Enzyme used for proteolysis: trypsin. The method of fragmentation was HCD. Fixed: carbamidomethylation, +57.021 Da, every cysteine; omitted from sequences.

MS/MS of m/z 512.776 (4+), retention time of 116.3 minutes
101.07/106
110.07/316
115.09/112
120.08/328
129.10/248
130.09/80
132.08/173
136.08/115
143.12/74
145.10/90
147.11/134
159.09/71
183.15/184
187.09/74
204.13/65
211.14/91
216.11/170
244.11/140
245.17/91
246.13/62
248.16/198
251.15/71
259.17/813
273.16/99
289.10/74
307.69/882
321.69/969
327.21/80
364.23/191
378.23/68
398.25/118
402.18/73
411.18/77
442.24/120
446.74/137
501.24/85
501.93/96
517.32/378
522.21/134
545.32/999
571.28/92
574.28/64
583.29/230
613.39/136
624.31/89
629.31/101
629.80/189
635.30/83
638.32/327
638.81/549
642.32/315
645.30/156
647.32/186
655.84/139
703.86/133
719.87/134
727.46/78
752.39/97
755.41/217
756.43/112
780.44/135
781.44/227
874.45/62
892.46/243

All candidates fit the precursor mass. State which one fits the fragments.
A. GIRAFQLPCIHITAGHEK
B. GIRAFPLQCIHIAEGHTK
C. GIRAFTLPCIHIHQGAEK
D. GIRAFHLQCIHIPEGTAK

B; GIRAFPLQCIHIAEGHTK. Matched fragment ions of the b and y series: 12 for A, 19 for B, 7 for C and 7 for D.

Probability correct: 0.99
Assigned peaks: Q immonium = 101.07 | H immonium = 110.07 | F immonium = 120.08 | y1-H2O = 129.10 | y1-NH3 = 130.09 | a2 = 143.12 | y1 = 147.11 | int PL-CO = 183.15 | int PL = 211.14 | y2 = 248.16 | int IH = 251.15 | b5^2+ = 273.16 | int QC = 289.10 | b6^2+ = 321.69 | b3 = 327.21 | int IHI = 364.23 | b7^2+ = 378.23 | b4 = 398.25 | int LQC = 402.18 | int CIH = 411.18 | y4 = 442.24 | y8^2+ = 446.74 | y13^3+ = 501.93 | a5 = 517.32 | b5 = 545.32 | y5 = 571.28 | y10^2+ = 583.29 | y6-H2O = 624.31 | y11-H2O^2+ = 638.32 | y11-NH3^2+ = 638.81 | y6 = 642.32 | y11^2+ = 647.32 | y12^2+ = 703.86 | y13^2+ = 752.39 | y7 = 755.41 | y8-H2O = 874.45 | y8 = 892.46